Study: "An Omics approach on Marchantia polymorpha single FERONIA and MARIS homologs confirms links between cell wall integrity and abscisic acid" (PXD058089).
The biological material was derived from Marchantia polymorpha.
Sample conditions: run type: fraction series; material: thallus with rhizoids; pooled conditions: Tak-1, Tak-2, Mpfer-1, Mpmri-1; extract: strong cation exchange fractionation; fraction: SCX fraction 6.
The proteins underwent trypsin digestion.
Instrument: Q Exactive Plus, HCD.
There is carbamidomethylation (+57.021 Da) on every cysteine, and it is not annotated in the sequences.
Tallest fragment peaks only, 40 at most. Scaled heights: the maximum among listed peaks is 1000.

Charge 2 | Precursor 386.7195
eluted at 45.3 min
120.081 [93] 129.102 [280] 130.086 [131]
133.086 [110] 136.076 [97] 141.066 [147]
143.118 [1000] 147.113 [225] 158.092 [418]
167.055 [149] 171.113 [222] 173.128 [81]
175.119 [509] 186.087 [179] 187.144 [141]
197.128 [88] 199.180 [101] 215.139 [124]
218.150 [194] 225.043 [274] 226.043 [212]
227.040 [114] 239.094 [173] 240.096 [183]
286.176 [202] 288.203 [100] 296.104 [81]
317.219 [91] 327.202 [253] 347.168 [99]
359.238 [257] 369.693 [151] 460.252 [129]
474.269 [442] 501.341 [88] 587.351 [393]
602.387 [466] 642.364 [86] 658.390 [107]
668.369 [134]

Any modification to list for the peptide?
Nope.

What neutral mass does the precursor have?
Result 771.424 Da; calc: (m/z − 1.00728) × 2.

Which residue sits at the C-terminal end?
R, that is, arginine.

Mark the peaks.
- y1, 175.119
- y2, 288.203
- y3, 359.238
- y4, 474.269
- y5, 587.351
- y6, 658.390
- b2, 186.087
- a2, 158.092

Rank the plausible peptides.
1. NALDALR | 95%

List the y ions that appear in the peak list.
y1, y2, y3, y4, y5 and y6.

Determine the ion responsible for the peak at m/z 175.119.
mz=175.119; ion=y1; description=the last residue (R), charge 1+

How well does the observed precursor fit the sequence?
Compared with the calculated m/z (386.7192), the error amounts to +0.7 ppm.